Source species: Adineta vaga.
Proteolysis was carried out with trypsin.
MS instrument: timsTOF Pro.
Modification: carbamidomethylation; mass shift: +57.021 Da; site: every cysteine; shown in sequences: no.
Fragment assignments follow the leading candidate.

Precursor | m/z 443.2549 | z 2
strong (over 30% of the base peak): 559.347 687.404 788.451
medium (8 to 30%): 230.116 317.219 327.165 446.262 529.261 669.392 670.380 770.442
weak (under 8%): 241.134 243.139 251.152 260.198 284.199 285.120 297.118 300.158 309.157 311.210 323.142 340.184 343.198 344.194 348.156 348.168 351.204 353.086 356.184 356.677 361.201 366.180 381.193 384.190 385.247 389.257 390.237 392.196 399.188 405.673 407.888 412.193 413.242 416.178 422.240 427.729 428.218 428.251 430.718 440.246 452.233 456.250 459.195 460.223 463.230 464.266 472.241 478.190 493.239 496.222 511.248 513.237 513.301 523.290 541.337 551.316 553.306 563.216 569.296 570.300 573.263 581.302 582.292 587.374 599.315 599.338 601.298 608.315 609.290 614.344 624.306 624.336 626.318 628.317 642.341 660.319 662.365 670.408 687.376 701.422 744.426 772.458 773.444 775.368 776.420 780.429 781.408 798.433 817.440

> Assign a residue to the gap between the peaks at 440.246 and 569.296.
The difference is 129.050, which corresponds to glutamate (E), residue mass 129.043.

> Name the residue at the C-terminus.
Residue: lysine (K).

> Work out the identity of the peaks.
260.198 y2 +IK; 317.219 y3 +G; 446.262 y4 +E; 559.347 y5 +I; 687.404 y6 +Q; 788.451 y7 +T; 327.165 b3 +PTQ; 440.246 b4 +I; 569.296 b5 +E; 626.318 b6 +G; 428.251 y4-H2O; 541.337 y5-H2O; 669.392 y6-H2O; 670.380 y6-NH3; 770.442 y7-H2O; 309.157 b3-H2O; 422.240 b4-H2O; 608.315 b6-H2O; 609.290 b6-NH3; 230.116 int. TQ; 300.158 int. IEG; 343.198 int. TQI; 413.242 int. IEGI; 428.218 int. QIEG; 472.241 int. TQIE

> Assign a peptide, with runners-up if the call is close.
PTQIEGIK [99%]

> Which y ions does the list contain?
y2, y3, y4, y5, y6 and y7.

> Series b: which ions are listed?
b3, b4, b5 and b6.